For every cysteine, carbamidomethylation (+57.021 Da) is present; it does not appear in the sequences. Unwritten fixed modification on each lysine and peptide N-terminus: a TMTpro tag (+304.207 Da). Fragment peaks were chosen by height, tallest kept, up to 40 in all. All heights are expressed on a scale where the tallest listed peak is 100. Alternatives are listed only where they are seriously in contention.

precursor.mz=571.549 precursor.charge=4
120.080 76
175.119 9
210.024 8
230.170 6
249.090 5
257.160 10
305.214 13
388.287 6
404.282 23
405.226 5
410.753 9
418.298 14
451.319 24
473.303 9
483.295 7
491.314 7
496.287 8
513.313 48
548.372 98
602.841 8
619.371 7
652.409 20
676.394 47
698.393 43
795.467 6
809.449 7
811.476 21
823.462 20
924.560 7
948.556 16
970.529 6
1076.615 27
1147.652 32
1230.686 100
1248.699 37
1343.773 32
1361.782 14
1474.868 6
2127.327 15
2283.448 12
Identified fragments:
451.319	y1 +K
548.372	y2 +P
809.449	y4 +TC
405.226	y4++
404.282	b1 +V
491.314	b2 +S
619.371	b3 +Q
676.394	b4 +G
823.462	b5 +F
970.529	b6 +F
473.303	b2-H2O
795.467	a5
120.080	immonium F
305.214	whole tag
Top candidate: VSQGFFTM(ox)QQTCPK - almost certain
Monoisotopic mass: 2282.1685 Da
Intensity explained: 40%
Bonds covered: 9 of 13
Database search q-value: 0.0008
Residues the ladder does not order: T7-Q10, T11-C12

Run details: For digestion, trypsin was used. Acquisition instrument: Orbitrap Exploris 480. Where isotope peaks gave a fragment's charge, it was converted to its singly charged m/z.